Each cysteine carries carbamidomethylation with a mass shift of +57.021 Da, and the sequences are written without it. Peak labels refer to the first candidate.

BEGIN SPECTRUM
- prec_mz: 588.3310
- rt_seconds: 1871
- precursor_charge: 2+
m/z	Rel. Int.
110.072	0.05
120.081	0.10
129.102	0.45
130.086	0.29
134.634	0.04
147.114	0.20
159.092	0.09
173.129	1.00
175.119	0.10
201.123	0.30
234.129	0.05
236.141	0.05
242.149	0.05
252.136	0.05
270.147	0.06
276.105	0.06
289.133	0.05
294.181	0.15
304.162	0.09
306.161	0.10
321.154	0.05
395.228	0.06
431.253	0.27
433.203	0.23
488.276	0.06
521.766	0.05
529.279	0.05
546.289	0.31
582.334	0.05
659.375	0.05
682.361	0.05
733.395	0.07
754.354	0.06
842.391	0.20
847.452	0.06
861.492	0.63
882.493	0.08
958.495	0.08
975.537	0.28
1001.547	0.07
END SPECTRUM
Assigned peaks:
- y1 +K, 147.114
- y2 +F, 294.181
- y3 +T, 395.228
- y7, 861.492
- y7++, 431.253
- y8 +N, 975.537
- y8++, 488.276
- b2 +SL, 201.123
- b6, 682.361
- b8 +VT, 882.493
- y1-H2O, 129.102
- y1-NH3, 130.086
- y8-NH3, 958.495
- a2, 173.129
- immonium F, 120.081
Sequence: SLNPNRVTFK, probability 0.99
Molecular formula: C52H86N16O15
Theoretical neutral mass: 1174.6459 Da
Error: +1.4 ppm
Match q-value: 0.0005
From protein: Antithrombin-III (SERPINC1, P01008)
Protein positions: 426-435
Observed mass: 1174.647 Da

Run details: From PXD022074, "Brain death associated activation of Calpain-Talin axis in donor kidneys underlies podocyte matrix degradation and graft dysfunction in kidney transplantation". In terms of species, the sample is from Homo sapiens. Recorded for this sample: run type: fraction series; material: kidney cortex biopsy, pooled; fraction: gel slice 13. Digestion was done with trypsin. Run on Q Exactive HF.